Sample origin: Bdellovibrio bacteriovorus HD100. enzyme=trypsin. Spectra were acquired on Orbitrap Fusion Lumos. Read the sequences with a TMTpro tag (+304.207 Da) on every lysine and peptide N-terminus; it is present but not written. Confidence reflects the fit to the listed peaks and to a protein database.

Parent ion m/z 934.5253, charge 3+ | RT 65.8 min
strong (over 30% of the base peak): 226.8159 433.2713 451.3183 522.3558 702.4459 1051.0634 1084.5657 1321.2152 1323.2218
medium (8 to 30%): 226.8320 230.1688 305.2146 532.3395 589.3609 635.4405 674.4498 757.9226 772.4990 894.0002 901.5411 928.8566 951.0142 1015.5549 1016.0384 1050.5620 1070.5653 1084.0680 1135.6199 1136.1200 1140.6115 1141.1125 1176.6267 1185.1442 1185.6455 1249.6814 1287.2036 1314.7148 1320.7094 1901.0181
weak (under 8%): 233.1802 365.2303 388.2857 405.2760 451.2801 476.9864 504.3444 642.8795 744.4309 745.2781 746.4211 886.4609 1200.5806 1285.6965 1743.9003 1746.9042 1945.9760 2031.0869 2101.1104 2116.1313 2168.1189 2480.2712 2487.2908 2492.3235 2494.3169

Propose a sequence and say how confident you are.
QVGIPSELRTEGLTDEHIAK
Certainty: 0.99

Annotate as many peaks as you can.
{"451.3183": "y1+", "522.3558": "y2+", "635.4405": "y3+", "772.4990": "y4+", "901.5411": "y5+", "451.2801": "y5++", "894.0002": "y13++", "1050.5620": "y16++", "1135.6199": "y18++", "1185.1442": "y19++", "433.2713": "b1+", "532.3395": "b2+", "589.3609": "b3+", "702.4459": "b4+", "642.8795": "b9++", "757.9226": "b11++", "1901.0181": "b15+", "951.0142": "b15++", "1084.0680": "b17++", "1140.6115": "b18++", "1176.6267": "y19-NH3++", "405.2760": "a1+", "504.3444": "a2+", "674.4498": "a4+", "928.8566": "prec-NH3+++", "305.2146": "whole tag", "1051.0634": "y16++ iso1", "1084.5657": "b17++ iso1", "1136.1200": "y18++ iso1", "1141.1125": "b18++ iso1", "1185.6455": "y19++ iso1"}